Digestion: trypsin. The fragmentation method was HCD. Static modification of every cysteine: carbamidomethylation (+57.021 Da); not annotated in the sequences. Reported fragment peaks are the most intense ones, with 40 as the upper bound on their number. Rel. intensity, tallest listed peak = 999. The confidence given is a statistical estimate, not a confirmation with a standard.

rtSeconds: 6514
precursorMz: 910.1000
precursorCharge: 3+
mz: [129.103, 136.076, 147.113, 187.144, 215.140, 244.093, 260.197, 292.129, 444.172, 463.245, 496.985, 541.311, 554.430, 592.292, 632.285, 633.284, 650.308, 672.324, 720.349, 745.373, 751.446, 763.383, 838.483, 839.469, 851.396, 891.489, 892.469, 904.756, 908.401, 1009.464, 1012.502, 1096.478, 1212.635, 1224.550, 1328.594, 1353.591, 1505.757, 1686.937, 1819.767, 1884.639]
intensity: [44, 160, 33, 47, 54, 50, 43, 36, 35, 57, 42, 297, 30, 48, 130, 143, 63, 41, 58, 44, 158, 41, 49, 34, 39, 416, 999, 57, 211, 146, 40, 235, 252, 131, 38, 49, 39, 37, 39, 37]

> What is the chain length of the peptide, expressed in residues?
Peptide length = 24 residues.

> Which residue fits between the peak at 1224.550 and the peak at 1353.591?
The residue matching the gap of 129.041 is glutamate (E), residue mass 129.043.

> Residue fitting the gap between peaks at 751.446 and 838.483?
The match is serine (S): gap 87.037, residue mass 87.032.

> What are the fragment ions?
y1 +K 147.11 | y3 +CR 463.25 | y4 +E 592.29 | y5 +Q 720.35 | y6 +M 851.40 | y7 +G 908.40 | y8 +T 1009.46 | y9 +S 1096.48 | y10 +Q 1224.55 | y11 +E 1353.59 | y15 1819.77 | b5 541.31 | b7 +PL 751.45 | b8 +S 838.48 | b12 1212.64 | y1-H2O 129.10 | immonium Y 136.08

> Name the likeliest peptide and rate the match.
VRDGLPLSASTDYEQSTGMQECRK (confidence 0.99)

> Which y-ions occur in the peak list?
y1, y3, y4, y5, y6, y7, y8, y9, y10, y11 and y15.